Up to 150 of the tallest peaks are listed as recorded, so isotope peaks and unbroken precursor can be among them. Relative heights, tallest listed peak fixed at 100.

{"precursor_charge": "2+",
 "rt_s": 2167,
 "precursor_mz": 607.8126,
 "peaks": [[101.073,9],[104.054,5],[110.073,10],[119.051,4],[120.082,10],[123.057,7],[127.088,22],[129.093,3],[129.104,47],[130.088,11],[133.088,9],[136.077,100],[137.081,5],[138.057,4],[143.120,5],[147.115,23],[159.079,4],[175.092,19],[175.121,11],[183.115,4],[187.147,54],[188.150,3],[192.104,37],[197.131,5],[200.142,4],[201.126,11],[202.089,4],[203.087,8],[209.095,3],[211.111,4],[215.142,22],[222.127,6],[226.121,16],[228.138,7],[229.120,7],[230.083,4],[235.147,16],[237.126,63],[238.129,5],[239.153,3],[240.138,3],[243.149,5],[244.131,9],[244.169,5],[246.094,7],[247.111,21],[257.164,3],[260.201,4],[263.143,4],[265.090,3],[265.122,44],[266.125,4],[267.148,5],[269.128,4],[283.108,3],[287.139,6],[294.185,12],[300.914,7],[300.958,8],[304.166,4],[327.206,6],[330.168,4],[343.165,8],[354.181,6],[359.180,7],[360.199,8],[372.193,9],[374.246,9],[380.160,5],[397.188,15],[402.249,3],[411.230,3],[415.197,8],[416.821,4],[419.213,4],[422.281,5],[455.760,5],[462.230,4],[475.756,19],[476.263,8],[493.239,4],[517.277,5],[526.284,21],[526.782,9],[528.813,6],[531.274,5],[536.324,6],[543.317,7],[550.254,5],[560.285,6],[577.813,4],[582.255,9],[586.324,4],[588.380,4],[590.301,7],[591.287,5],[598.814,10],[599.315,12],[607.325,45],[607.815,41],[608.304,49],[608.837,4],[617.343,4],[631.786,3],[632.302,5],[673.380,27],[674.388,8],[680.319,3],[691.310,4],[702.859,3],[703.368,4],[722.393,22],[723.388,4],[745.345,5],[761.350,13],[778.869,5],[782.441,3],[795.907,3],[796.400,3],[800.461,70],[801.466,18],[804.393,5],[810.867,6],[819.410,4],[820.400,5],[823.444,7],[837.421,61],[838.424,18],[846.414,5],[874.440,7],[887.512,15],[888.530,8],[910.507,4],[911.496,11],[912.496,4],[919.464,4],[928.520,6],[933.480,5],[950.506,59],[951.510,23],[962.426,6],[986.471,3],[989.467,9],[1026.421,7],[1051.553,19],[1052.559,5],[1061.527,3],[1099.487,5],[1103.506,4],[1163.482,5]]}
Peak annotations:
147.115  y(1) +K
294.185  y(2) +F
422.281  y(3) +K
536.324  y(4) +N
722.393  y(6) +DA
837.421  y(7) +D
419.213  y(7)++
950.506  y(8) +I
475.756  y(8)++
1051.553  y(9) +T
526.284  y(9)++
265.122  b(2) +YT
493.239  b(4) +ID
129.104  y(1)-H2O
130.088  y(1)-NH3
819.410  y(7)-H2O
820.400  y(7)-NH3
933.480  y(8)-NH3
517.277  y(9)-H2O++
247.111  b(2)-H2O
360.199  b(3)-H2O
237.126  a(2)
598.814  p-H2O++
607.815  p++
330.168  internal TID
120.082  imm. F
136.077  imm. Y
137.081  imm. Y isotope
238.129  a(2) isotope
266.125  b(2) isotope
526.782  y(9)++ isotope
599.315  p-H2O++ isotope
838.424  y(7) isotope
951.510  y(8) isotope
1052.559  y(9) isotope
Likeliest peptide: YTIDDANKFK
Confidence in the match: 99%
Modifications: none | Formula: C55H83N13O18 | Calculated mass: 1213.5979 Da | Mass error: +10.5 ppm | Explained intensity: 42% | Backbone bonds with an ion: 8 of 9 | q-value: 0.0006 | Neutral mass: 1213.611 Da | Order not fixed by the main ion series: D5-A6

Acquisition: The sample: material: bacterial cells; medium: meat simulation medium; time: exponential growth phase. Cleavage enzyme: trypsin. Fragmentation: HCD; instrument: Q Exactive HF-X.